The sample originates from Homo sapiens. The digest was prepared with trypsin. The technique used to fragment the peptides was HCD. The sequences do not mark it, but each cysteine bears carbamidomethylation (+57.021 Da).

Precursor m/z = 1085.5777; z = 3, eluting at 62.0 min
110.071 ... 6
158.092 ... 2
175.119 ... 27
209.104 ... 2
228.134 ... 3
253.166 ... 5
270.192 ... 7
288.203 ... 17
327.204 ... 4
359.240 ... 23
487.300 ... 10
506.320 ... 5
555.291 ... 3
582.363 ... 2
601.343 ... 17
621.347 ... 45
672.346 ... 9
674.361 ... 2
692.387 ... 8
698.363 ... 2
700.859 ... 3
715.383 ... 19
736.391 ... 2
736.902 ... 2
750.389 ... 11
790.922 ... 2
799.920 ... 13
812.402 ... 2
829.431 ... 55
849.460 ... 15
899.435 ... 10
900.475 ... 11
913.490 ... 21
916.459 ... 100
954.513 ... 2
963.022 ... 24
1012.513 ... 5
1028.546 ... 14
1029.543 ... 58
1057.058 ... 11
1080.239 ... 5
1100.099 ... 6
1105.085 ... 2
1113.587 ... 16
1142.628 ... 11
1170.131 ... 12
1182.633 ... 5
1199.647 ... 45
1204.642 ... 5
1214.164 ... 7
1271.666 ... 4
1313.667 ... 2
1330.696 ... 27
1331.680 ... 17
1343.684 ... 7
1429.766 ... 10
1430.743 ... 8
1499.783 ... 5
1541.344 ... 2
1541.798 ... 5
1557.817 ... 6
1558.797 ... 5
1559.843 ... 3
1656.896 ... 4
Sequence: IRHVDAHATLNDGVVVQVMGLLSNNNQALR
Reliability: 0.99
Chemical formula: C138H232N46O43S
Precursor error: +0.3 ppm
Intensity explained: 91%
Protein's organism: Homo sapiens
Assigned peaks:
- imm. H, 110.071
- y1-NH3, 158.092
- y1, 175.119
- AH internal, 209.104
- LN internal, 228.134
- b2-NH3, 253.166
- b2, 270.192
- y2, 288.203
- VVQ internal, 327.204
- y3, 359.240
- y4, 487.300
- b4, 506.320
- y5, 601.343
- b5, 621.347
- b12^2, 672.346
- b6, 692.387
- y6-NH3, 698.363
- b13^2, 700.859
- y6, 715.383
- b14^2, 750.389
- b15-H2O^2, 790.922
- b15^2, 799.920
- b7, 829.431
- b16^2, 849.460
- y8-NH3, 899.435
- b8, 900.475
- b17^2, 913.490
- y8, 916.459
- b18-NH3^2, 954.513
- b18^2, 963.022
- y9-NH3, 1012.513
- b19^2, 1028.546
- y9, 1029.543
- b20^2, 1057.058
- b21-NH3^2, 1105.085
- b21^2, 1113.587
- y10, 1142.628
- b22^2, 1170.131
- y11-NH3, 1182.633
- y11, 1199.647
- b23-H2O^2, 1204.642
- y12-NH3, 1313.667
- y12, 1330.696
- b12, 1343.684
- y13, 1429.766
- b14, 1499.783
- y14, 1557.817
- y15, 1656.896